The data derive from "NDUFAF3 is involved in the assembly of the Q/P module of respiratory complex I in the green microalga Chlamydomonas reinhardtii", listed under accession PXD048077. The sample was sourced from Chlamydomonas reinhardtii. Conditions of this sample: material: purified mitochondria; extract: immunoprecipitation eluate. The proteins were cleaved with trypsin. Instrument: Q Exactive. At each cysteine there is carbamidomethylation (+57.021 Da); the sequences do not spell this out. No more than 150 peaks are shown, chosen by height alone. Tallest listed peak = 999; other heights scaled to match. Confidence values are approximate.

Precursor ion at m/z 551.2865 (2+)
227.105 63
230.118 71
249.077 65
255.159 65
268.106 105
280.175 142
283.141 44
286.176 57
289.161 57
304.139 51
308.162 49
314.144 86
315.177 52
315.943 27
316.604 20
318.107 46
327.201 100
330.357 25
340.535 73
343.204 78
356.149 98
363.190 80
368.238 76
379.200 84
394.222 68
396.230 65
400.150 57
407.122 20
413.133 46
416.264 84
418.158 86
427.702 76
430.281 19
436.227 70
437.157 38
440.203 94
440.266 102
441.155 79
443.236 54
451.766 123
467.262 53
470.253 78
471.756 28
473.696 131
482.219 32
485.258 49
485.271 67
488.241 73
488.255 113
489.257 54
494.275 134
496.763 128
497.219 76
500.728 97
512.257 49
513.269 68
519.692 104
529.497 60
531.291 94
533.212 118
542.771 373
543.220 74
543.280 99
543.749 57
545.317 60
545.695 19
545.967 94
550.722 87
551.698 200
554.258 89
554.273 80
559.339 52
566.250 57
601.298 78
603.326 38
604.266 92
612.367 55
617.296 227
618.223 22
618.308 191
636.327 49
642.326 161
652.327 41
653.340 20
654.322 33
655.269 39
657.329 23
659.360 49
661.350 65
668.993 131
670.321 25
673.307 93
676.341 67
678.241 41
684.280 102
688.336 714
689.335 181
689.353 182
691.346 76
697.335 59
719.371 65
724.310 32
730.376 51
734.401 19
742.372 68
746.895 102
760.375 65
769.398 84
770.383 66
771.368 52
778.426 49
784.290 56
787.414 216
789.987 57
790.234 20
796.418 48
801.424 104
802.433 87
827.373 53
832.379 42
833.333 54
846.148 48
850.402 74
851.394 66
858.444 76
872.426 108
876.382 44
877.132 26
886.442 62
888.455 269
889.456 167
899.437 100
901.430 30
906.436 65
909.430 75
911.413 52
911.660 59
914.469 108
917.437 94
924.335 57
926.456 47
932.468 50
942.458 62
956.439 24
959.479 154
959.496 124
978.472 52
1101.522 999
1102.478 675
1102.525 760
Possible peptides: {"AAASLAEQANR": "firm, 99%"}
Chemical formula: C44H76N16O17; Calculated mass: 1100.5574 Da; Error: +0.9 ppm; Explained intensity: 21%; Backbone bonds with an ion: 8 of 10; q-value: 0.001; Protein's organism: Chlamydomonas reinhardtii; Order not fixed by the main ion series: N10-R11
Ion assignments: b4-H2O 283.141; y2 289.161; internal QAN 314.144; b5-H2O 396.230; b6-H2O 467.262; b6 485.271; y4 488.255; y4 isotope 489.257; parent-NH3++ 542.771; y5 617.296; y6-H2O 670.321; y6 688.336; y6 isotope 689.335; b8 742.372; y7 801.424; y7 isotope 802.433; y8 888.455; y8 isotope 889.456; b10-H2O 909.430; y9-NH3 942.458; y9 959.496